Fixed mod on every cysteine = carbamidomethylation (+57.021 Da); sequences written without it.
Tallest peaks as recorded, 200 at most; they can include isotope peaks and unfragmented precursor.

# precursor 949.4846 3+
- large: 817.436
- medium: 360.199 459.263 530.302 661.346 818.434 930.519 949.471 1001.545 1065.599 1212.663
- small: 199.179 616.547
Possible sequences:
1) LLGGADRPTAIFASNDDMALGVMAVANR - fairly confident
PTMs: none; Precursor error: +3.7 ppm; Species: Caulobacter vibrioides; Observed mass: 2845.432 Da
Assignments: a2 = 199.18 | y3 = 360.20 | y4 = 459.26 | y5 = 530.30 | y6 = 661.35 | y8 = 817.44 | y8 iso1 = 818.43 | y9 = 930.52 | p^3+ = 949.47 | y10 = 1001.55 | b11 = 1065.60 | b12 = 1212.66

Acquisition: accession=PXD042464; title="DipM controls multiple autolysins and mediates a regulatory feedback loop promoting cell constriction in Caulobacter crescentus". This sample is of Caulobacter vibrioides origin. Conditions of this sample: strain: NA1000 derivative; material: cells; extract: anti-FLAG co-immunoprecipitation after formaldehyde crosslinking. Proteins were cut into peptides with trypsin. The instrument in this experiment was Q Exactive Plus; ions were fragmented by HCD.